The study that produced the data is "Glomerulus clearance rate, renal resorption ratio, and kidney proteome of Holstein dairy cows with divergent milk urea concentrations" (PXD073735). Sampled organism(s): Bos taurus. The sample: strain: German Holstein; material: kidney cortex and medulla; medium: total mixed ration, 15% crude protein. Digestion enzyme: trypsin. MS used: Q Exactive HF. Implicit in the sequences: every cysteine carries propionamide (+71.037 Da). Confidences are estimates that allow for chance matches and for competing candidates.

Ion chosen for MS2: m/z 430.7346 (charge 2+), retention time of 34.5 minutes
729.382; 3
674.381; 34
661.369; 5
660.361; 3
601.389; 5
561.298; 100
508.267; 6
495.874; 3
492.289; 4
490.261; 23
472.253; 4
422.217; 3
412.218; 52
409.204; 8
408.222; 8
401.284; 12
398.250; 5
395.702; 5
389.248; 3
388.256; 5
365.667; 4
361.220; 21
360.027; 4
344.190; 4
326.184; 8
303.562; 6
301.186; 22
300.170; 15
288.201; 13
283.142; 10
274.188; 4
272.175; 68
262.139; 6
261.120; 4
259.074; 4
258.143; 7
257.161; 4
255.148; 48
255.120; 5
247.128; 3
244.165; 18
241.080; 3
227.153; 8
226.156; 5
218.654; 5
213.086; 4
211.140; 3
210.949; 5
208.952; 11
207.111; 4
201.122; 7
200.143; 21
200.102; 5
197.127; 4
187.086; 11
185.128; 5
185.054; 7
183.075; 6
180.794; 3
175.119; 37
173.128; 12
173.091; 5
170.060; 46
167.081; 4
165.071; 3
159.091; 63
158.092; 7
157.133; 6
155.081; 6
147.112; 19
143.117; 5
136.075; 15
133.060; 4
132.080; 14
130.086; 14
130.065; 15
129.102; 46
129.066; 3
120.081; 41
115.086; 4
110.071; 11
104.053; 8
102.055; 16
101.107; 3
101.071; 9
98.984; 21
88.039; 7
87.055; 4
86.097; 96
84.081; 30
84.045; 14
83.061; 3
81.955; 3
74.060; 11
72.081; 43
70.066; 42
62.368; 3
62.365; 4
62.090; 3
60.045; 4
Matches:
1) WLAESVR 0.99
Mods: none | Molecular formula: C39H61N11O11 | Monoisotopic mass: 859.4552 Da | Precursor mass error: -0.6 ppm | Bonds covered: 6 of 6 | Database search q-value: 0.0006 | Species: Bos taurus
Assignments:
y5 561.298
Imm-L/I 86.097
a2 272.175
Imm-W 159.091
Imm-V 72.081
y1 175.119
y6 674.381
y4 490.261
y3 361.220
Imm-E 102.055
b2 300.170
Imm-E-H2O 84.045
y1-NH3 158.092
y3-NH3 344.190
Imm-S 60.045
y4-H2O 472.253
y2-NH3 257.161
y2 274.188
precursor-NH3 2+ 422.217